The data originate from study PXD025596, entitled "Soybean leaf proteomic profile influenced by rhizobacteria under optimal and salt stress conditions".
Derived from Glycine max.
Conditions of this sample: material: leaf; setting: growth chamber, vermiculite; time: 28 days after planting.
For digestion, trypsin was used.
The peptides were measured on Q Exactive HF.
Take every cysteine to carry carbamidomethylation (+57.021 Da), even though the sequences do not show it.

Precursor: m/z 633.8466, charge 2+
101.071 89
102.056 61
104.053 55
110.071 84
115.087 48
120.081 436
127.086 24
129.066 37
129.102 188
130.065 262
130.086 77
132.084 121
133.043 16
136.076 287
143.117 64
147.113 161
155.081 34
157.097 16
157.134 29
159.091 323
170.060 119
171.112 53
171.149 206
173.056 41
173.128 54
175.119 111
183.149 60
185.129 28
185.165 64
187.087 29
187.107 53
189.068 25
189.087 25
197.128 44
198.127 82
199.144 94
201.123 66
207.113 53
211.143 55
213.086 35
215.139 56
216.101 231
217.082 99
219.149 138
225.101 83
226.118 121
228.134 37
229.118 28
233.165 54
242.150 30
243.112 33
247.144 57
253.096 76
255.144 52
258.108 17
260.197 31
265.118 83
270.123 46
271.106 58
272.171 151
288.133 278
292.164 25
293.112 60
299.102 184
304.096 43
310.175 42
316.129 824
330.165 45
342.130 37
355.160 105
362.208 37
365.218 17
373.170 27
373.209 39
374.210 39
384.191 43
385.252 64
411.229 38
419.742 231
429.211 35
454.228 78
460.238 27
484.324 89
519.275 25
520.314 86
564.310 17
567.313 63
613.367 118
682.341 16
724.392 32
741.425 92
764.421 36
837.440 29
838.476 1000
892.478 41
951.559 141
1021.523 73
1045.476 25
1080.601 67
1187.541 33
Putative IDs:
1. WEIPQEVIPR	high, 99%
Theoretical neutral mass: 1265.6768 Da; Share of listed intensity explained: 43%; Bonds covered: 9 of 9; Measured neutral mass: 1265.679 Da
Fragment annotation:
immonium Q: 101.071
immonium E: 102.056
immonium W: 159.091
y1: 175.119
y2-NH3: 255.144
y2: 272.171
a2: 288.133
b2: 316.129
int. PQE: 355.160
y6-H2O++: 362.208
y3: 385.252
y7-NH3++: 411.229
y7++: 419.742
b3: 429.211
int. PQEV: 454.228
y4: 484.324
int. PQEVI: 567.313
y5: 613.367
y6-NH3: 724.392
y6: 741.425
y7: 838.476
y8: 951.559
y9: 1080.601